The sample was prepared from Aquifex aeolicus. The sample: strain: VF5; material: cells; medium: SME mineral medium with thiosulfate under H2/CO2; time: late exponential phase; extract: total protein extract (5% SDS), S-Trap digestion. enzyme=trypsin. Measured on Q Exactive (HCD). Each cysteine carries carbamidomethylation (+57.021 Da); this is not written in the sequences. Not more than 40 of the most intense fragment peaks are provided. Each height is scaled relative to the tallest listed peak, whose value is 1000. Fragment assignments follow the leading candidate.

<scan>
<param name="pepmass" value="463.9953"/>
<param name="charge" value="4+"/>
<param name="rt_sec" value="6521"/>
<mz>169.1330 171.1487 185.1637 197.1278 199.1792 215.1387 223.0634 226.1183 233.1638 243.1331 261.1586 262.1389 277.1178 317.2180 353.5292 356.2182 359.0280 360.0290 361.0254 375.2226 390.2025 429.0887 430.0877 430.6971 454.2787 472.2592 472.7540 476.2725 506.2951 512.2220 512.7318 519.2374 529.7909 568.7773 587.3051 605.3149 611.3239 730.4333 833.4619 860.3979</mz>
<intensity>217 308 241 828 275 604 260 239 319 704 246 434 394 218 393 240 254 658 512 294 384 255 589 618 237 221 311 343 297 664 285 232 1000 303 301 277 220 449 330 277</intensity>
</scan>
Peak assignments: 317.2180 (y3+) | 454.2787 (y4+) | 833.4619 (y7+) | 529.7909 (y9++) | 353.5292 (y9+++) | 611.3239 (y10++) | 243.1331 (b2+) | 356.2182 (b3+) | 472.2592 (y8-H2O++) | 472.7540 (y8-NH3++) | 215.1387 (a2+) | 390.2025 (internal-ELF)
Sequences that fit:
#1 IELFEYPQELHHGIK	secure
Molecular formula: C87H129N21O24
Error: +0.1 ppm
Share of listed intensity explained: 32%
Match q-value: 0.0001
From protein: PilZ domain-containing protein (aq_1687, O67595)
Order taken from the database: I1-E2, F4-E5, P7-Q8, E9-H11, G13-K15